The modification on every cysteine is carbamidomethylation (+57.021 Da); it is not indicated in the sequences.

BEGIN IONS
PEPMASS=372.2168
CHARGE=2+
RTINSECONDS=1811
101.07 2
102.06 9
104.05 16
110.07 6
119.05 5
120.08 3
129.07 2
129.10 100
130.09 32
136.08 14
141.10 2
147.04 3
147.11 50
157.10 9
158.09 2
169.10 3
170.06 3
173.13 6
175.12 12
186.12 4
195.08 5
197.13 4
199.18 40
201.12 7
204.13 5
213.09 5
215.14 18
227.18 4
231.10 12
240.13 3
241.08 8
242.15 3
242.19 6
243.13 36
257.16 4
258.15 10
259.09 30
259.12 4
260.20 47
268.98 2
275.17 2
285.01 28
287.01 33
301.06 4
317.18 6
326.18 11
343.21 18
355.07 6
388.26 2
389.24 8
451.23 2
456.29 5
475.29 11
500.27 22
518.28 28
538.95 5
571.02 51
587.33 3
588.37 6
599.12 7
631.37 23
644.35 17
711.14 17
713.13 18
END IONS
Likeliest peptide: VGMIPAR [very high, 99%]
PTMs: none
Chemical formula: C32H58N10O8S
Precursor error: +4.1 ppm
Intensity explained: 22%
Bonds covered: 5 of 6
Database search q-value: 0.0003
Neutral mass: 742.419 Da
Assigned peaks:
ion	m/z
y1	175.12
y3	343.21
y4	456.29
y5	587.33
y6	644.35
b2	157.10
y1-NH3	158.09
y3-NH3	326.18
a2	129.10
imm(M)	104.05

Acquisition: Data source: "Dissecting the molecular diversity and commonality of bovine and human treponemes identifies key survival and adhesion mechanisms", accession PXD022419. Conditions of this sample: material: cell pellet. Proteins were subjected to digestion with trypsin. The instrument used was Q Exactive.